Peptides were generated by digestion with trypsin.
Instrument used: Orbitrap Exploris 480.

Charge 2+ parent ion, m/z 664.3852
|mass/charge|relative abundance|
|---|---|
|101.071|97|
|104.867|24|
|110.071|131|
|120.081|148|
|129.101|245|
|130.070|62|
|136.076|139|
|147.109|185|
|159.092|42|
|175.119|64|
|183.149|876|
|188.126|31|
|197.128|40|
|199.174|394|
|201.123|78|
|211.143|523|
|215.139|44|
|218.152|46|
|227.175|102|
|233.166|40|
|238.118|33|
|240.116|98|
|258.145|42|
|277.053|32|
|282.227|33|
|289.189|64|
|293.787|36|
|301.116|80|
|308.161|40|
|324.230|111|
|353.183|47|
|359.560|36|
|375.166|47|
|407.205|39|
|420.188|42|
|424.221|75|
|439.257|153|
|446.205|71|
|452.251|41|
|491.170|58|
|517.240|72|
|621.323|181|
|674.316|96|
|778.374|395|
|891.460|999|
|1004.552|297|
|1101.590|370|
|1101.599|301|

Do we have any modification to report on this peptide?
No, nothing to report.

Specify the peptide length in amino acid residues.
12 residues.

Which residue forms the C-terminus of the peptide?
The residue is lysine (K).

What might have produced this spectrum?
LLPILDPNYAAK - 99%

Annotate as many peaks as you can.
129.101 -> y1-18, 136.076 -> imm. Y, 201.123 -> y2-17, 218.152 -> y2, 227.175 -> b2, 289.189 -> y3, 324.230 -> b3, 375.166 -> int PNY, 420.188 -> int NYAA, 439.257 -> int PILD, 446.205 -> int PNYA, 452.251 -> y4, 517.240 -> int PNYAA, 778.374 -> y7, 891.460 -> y8, 1004.552 -> y9, 1101.590 -> y10

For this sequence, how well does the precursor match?
The error is +0.8 ppm relative to the theoretical m/z of 664.3846.

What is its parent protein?
Epidermal retinol dehydrogenase 2 isoform X2 (SDR16C5, A0AAD8LTE5, Acipenser oxyrinchus), residues 237 to 248.

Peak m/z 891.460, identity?
m/z 891.460 represents y8, namely the last 8 residues (LDPNYAAK), charge 1+.